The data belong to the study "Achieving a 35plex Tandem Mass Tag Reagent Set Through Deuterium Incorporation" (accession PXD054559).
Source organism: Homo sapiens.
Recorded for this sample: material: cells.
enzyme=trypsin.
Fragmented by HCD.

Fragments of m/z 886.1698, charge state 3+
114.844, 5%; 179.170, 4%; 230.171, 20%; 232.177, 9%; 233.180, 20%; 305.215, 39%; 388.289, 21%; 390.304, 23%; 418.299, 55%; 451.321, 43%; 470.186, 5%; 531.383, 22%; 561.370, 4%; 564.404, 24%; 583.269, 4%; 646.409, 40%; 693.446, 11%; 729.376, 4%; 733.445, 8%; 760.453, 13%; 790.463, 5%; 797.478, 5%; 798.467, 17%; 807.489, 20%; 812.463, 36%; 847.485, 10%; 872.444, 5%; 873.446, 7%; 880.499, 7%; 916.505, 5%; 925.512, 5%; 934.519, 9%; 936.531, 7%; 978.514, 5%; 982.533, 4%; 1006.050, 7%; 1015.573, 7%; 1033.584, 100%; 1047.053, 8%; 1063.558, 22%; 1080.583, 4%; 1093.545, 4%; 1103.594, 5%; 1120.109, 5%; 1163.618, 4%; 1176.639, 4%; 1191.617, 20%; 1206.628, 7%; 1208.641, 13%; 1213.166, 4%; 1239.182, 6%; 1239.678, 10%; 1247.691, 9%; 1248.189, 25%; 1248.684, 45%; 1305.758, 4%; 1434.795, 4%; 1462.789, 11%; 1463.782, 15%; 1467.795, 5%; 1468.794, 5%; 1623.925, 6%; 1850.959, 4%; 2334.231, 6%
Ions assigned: {"451.321": "y1", "564.404": "y2", "693.446": "y3", "807.489": "y4", "936.531": "y5", "1033.584": "y6", "733.445": "y7^2", "797.478": "y8^2", "1006.050": "y12^2", "1120.109": "y14^2", "418.299": "b1", "531.383": "b2", "646.409": "b3", "760.453": "b4", "847.485": "b5", "934.519": "b6", "1063.558": "b7", "1191.617": "b8", "1623.925": "b9", "812.463": "b9^2", "925.512": "b11^2", "982.533": "b12^2", "1047.053": "b13^2", "1103.594": "b14^2", "790.463": "y4-NH3", "1015.573": "y6-H2O", "916.505": "b6-H2O", "390.304": "a1", "1163.618": "a8", "880.499": "prec-NH3^3", "470.186": "internal PENE", "561.370": "internal QK[TMTpro]", "583.269": "internal PENEL", "305.215": "cleaved tag"}
Best hit: [TMTpro]-IIDNSSEQK[TMTpro]PENELK[TMTpro] - 99%
Mods: a TMTpro tag on the N-terminus, a TMTpro tag on K9 and a TMTpro tag on K15 | Chemical formula: C97[13C]21H197N23[15N]6O38 | Monoisotopic mass: 2655.4901 Da | Precursor error: -0.9 ppm | Bonds covered: 14 of 14 | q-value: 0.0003 | Organism: Homo sapiens | Order not shown by the fragments: none